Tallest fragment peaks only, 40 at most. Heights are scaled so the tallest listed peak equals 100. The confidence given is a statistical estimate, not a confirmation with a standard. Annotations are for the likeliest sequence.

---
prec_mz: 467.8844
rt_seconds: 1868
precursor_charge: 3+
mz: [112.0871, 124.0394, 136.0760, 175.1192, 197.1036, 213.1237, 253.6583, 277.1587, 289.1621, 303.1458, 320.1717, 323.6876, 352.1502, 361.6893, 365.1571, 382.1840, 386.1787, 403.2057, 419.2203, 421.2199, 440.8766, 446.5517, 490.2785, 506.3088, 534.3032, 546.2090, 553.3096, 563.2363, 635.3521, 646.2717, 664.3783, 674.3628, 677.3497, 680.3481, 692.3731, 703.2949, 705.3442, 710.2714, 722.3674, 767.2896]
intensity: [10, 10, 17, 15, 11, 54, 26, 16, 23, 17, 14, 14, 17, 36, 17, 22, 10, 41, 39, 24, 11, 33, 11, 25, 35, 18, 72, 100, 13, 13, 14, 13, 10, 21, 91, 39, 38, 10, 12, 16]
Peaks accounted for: 175.1192 [y1], 289.1621 [y2], 403.2057 [y3], 563.2363 [y4], 710.2714 [y5], 767.2896 [y6], 320.1717 [b2], 421.2199 [b3], 534.3032 [b4], 635.3521 [b5], 692.3731 [b6], 386.1787 [y3-NH3], 546.2090 [y4-NH3], 646.2717 [y5-CH4SO], 703.2949 [y6-CH4SO], 303.1458 [b2-NH3], 674.3628 [b6-H2O], 506.3088 [a4], 664.3783 [a6], 446.5517 [prec-CH4SO^3], 112.0871 [immonium R-NH3], 136.0760 [immonium Y]
Suggested sequence: YRTITGM(ox)C(cam)NNR
Confidence: secure
Modifications: oxidation on M7 and carbamidomethylation on C8; Bonds covered: 9 of 10; Protein match: Myeloperoxidase (MPO, P05164); Location: 173-183

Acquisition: Derived from Homo sapiens. Peptides were generated by digestion with trypsin. Precursor fragmentation: HCD.